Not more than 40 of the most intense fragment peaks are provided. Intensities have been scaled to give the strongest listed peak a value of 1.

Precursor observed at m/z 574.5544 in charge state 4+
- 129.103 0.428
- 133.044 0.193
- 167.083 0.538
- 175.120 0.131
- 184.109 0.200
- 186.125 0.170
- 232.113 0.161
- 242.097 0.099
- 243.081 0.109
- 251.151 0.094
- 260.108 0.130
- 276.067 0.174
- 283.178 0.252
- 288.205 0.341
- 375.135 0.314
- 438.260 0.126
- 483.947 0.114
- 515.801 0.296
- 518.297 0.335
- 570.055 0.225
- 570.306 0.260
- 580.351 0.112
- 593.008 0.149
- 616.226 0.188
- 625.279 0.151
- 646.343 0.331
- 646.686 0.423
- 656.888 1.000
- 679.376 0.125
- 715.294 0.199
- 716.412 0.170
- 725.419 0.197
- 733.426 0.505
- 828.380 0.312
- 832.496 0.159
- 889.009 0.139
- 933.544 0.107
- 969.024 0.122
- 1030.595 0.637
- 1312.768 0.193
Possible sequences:
- QMVC[+57.0215]DVLHPGKPTVSKTEIR, almost certain, 99%
Modified residues: carbamidomethylation on C4 | Elemental formula: C98H167N29O30S2 | Theoretical neutral mass: 2294.1875 Da | Bond coverage: 12 of 19 | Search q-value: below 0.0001 | Precursor neutral mass: 2294.188 Da | Stretches of unproven order: Q1-M2, D5-L7, P9-K11, S15-K16, T17-E18
Assigned peaks:
- 129.103 0.428 <unknown>
- 133.044 0.193 <C(cam) immonium>
- 167.083 0.538 <unknown>
- 175.120 0.131 <y1>
- 184.109 0.200 <unknown>
- 186.125 0.170 <internal-GK>
- 232.113 0.161 <a2>
- 242.097 0.099 <b2-H2O>
- 243.081 0.109 <b2-NH3>
- 251.151 0.094 <internal-LH>
- 260.108 0.130 <b2>
- 276.067 0.174 <internal-C[+57.0215]D>
- 283.178 0.252 <internal-PGK>
- 288.205 0.341 <y2>
- 375.135 0.314 <internal-VC[+57.0215]D>
- 438.260 0.126 <y12(3+)>
- 483.947 0.114 <y13(3+)>
- 515.801 0.296 <y9(2+)>
- 518.297 0.335 <y4>
- 570.055 0.225 <prec-H2O(4+)>
- 570.306 0.260 <prec-NH3(4+)>
- 580.351 0.112 <internal-PGKPTV>
- 593.008 0.149 <y16(3+)>
- 616.226 0.188 <b5-H2O>
- 625.279 0.151 <unknown>
- 646.343 0.331 <unknown>
- 646.686 0.423 <unknown>
- 656.888 1.000 <y12(2+)>
- 679.376 0.125 <y18(3+)>
- 715.294 0.199 <b6-H2O>
- 716.412 0.170 <y13-H2O(2+)>
- 725.419 0.197 <y13(2+)>
- 733.426 0.505 <y6>
- 828.380 0.312 <b7-H2O>
- 832.496 0.159 <y7>
- 889.009 0.139 <y16(2+)>
- 933.544 0.107 <y8>
- 969.024 0.122 <y17(2+)>
- 1030.595 0.637 <y9>
- 1312.768 0.193 <y12>

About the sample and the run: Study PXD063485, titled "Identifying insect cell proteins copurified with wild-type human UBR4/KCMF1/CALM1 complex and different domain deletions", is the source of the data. Sampled organism(s): Trichoplusia ni. Peptides were generated by digestion with trypsin. MS instrument: Orbitrap Exploris 480 | fragmentation: HCD.